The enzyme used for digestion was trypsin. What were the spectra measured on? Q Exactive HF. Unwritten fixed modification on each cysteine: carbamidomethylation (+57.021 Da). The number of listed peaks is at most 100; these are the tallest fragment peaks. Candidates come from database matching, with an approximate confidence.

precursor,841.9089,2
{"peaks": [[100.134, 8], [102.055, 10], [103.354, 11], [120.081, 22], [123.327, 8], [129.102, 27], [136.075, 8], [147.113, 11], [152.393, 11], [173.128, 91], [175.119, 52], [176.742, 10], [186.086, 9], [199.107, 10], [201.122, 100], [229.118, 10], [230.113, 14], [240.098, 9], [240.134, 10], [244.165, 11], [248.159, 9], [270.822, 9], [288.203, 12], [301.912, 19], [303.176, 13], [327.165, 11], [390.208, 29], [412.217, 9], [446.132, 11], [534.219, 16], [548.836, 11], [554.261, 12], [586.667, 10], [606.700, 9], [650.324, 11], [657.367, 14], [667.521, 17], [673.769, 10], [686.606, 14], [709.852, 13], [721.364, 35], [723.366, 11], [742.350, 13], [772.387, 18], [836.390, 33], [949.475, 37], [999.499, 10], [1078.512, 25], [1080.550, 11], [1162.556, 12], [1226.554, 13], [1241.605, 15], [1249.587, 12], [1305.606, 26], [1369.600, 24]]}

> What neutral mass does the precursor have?
The expression (m/z − 1.00728) × 2 evaluates to 1681.803 Da.

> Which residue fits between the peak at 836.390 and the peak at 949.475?
The residue matching the gap of 113.085 is leucine or isoleucine (L/I), residue mass 113.084.

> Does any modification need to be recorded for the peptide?
Yes, modified as follows: oxidation on M6 and oxidation on M11.

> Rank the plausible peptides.
1. TVLGSM[Oxidation]ELDAM[Oxidation]LSQR 99%

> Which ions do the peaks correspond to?
imm E at 102.055; a2 at 173.128; y1 at 175.119; b2 at 201.122; internal LD at 229.118; y2 at 303.176; y3 at 390.208; y5 at 650.324; y6-CH4SO at 657.367; y6 at 721.364; y7-CH4SO at 772.387; y7 at 836.390; y8 at 949.475; y9 at 1078.512; y12-CH4SO at 1305.606; y12 at 1369.600

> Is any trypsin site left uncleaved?
Zero.

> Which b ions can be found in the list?
b2.

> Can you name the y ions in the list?
y1, y2, y3, y5, y6, y7, y8, y9 and y12.

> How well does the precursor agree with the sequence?
The theoretical m/z is 841.9080, which gives an error of +1.0 ppm.